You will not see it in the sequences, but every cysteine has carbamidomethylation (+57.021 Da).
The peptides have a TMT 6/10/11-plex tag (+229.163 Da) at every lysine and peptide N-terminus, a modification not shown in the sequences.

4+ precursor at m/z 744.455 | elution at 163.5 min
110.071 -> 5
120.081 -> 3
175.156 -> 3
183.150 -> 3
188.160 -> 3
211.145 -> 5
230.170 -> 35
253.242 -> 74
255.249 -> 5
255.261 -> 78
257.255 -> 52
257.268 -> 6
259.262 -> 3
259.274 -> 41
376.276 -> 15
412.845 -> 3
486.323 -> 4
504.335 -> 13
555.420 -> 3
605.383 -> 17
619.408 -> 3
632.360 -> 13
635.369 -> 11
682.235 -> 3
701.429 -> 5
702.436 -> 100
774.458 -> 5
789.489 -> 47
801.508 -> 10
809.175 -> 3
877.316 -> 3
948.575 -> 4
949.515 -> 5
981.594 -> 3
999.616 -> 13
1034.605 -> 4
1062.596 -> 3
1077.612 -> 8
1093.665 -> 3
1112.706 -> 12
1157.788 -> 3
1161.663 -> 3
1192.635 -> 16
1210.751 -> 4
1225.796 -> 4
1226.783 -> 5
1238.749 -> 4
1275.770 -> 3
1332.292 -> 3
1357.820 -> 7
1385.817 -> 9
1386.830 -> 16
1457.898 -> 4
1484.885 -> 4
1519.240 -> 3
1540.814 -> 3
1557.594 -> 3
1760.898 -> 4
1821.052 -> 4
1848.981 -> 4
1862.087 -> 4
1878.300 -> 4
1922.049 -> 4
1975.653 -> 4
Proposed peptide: KSDPILISLKDEFVPTQK [0.99]
Backbone bonds with an ion: 12 of 17; Protein's organism: Mytilus galloprovincialis
Marked peaks: {"120.08": "imm(F)", "230.17": "whole tag", "376.28": "y1", "486.32": "y2-H2O", "504.34": "y2", "605.38": "y3", "702.44": "y4", "789.49": "b3", "801.51": "y5", "948.58": "y6", "999.62": "b5", "1077.61": "y7", "1093.67": "y15^2", "1112.71": "b6", "1192.64": "y8", "1225.80": "b7"}

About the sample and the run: The sample material stems from Mytilus galloprovincialis. Conditions of this sample: run type: fraction series; material: gills; mixed conditions: control, solvent control (acetone) and TDCPP 10 µg/L at 7 and 28 days; extract: high pH reversed-phase peptide fraction; fraction: fraction 7. Digestion enzyme: trypsin. Which instrument? LTQ Orbitrap Elite.